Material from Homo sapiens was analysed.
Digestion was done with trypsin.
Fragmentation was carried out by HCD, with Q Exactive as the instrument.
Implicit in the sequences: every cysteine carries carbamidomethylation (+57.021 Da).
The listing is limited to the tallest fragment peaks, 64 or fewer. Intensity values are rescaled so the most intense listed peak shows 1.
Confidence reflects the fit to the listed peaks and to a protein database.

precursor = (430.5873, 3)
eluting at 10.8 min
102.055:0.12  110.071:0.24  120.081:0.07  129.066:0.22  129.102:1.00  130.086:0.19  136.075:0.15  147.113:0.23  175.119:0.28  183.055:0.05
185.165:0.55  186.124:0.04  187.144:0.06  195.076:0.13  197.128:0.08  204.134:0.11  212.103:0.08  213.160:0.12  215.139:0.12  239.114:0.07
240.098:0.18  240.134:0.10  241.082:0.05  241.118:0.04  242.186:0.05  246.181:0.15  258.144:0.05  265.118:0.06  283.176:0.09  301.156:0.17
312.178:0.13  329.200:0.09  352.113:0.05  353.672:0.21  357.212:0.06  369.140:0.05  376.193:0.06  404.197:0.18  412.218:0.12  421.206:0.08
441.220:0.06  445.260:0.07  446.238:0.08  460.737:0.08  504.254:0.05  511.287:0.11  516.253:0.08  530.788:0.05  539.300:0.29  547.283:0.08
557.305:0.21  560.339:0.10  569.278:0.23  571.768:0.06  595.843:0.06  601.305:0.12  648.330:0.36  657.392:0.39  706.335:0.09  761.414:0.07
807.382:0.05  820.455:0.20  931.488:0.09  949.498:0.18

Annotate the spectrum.
immonium E (102.055); y1-H2O+ (129.102); y1-NH3+ (130.086); immonium Y (136.075); y1+ (147.113); a2+ (185.165); b2+ (213.160); y2+ (246.181); PGK internal (283.176); y6++ (329.200); y3-H2O+ (357.212); PGKE internal (412.218); KEY internal (421.206); YPGK internal (446.238); PGKEV internal (511.287); y9-NH3++ (530.788); y9++ (539.300); y5+ (560.339); y10++ (595.843); y6+ (657.392); y7+ (820.455); y8-H2O+ (931.488); y8+ (949.498)

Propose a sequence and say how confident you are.
#1 VIKEYPGKEVK (99%)

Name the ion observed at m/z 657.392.
The signal at m/z 657.392 is annotated y6+: the last 6 residues (PGKEVK), charge 1+.

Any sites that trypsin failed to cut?
2, on the C-terminal side of K3 and K8.